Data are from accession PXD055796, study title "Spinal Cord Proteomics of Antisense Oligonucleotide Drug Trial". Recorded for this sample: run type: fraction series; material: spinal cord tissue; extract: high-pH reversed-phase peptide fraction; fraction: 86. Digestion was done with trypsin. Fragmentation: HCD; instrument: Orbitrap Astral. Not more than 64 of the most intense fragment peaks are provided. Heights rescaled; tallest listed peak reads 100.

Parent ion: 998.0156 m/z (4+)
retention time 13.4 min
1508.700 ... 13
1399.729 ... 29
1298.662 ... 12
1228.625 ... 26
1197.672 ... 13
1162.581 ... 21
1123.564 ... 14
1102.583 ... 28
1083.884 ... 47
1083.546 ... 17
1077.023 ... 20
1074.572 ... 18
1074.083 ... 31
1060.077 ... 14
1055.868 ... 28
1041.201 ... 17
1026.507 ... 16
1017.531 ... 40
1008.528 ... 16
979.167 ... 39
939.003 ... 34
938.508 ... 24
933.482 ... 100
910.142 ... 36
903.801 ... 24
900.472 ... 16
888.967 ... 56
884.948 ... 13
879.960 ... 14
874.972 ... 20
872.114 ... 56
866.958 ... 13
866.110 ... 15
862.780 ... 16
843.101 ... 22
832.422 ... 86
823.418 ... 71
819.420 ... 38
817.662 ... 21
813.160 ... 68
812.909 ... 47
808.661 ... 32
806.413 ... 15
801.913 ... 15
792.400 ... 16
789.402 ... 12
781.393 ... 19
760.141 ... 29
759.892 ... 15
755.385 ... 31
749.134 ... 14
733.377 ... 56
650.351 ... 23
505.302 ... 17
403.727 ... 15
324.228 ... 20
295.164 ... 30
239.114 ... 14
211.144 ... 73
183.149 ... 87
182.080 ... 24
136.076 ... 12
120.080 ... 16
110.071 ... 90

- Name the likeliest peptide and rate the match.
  {"(tmtpro)-VMDRPGNYVEPTIVTGLGHDASIAHTETFAPILY": "secure"}

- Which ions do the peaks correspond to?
  b24(3+) 933.482, immonium H 110.071, int(PI-CO) 183.149, b12(2+) 832.422, int(PI) 211.144, b12-H2O(2+) 823.418, b22(3+) 872.114, b10(2+) 733.377, b13(2+) 888.967, b16(2+) 1017.531, b25(3+) 979.167, b20(3+) 819.420, b14(2+) 13C 939.003, b17(2+) 1074.083, y2 295.164, b24(2+) 1399.729, b18(2+) 1102.583, b27(3+) 1055.868, b20(2+) 1228.625, b14(2+) 938.508, y1 182.080, b3 650.351, b21(3+) 843.101, int(PIL) 324.228, b7 1074.572, y4 505.302, immonium F 120.080, b16-H2O(2+) 1008.528, b4(2+) 403.727, int(HT) 239.114, b13-H2O(2+) 879.960, immonium Y 136.076, b22-H2O(2+) 1298.662

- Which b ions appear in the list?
  b3, b4, b7, b10, b12, b13, b14, b16, b17, b18, b20, b21, b22, b24, b25 and b27.